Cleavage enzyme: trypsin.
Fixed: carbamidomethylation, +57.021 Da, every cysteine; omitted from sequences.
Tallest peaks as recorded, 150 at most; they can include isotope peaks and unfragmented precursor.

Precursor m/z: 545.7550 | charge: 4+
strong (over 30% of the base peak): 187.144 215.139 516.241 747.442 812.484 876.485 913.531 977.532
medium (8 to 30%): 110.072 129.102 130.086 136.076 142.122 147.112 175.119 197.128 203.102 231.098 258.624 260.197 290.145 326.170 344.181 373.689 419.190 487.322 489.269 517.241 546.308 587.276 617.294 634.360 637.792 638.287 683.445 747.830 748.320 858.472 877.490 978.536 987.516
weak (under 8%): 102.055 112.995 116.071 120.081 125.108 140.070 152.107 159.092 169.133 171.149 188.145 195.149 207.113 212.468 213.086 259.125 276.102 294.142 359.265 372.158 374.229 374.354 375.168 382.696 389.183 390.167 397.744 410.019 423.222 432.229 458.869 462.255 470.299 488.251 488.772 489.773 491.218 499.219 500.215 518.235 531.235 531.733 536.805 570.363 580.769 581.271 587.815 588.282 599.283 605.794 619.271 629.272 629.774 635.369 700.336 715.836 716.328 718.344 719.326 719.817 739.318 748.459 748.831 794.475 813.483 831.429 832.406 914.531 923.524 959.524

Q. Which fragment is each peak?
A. y1 175.12, y2 290.15, y3 419.19, y4 516.24, y4++ 258.62, y5 587.28, y5++ 294.14, b8++ 531.24, b9++ 580.77, b10++ 637.79, b11++ 719.33, b12++ 747.83, y4-NH3 499.22, b10-NH3++ 629.27, b12-NH3++ 739.32, immonium E 102.06, immonium H 110.07, immonium F 120.08, immonium Y 136.08, immonium W 159.09, y4++ 13C 259.13, y4 13C 517.24, b9++ 13C 581.27, y5 13C 588.28, b10-NH3++ 13C 629.77

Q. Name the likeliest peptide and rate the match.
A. KM(ox)NSWFNHVNYGVAPEDR
Conf.: 99%
Probable co-eluting peptide: ITELM(ox)QVLK [z=2] - y1 147.11, b2 215.14, y2 260.20, b3 344.18, y3 359.27, y4 487.32, y5 634.36, y6 747.44, b7 831.43, y7 876.49, y8 977.53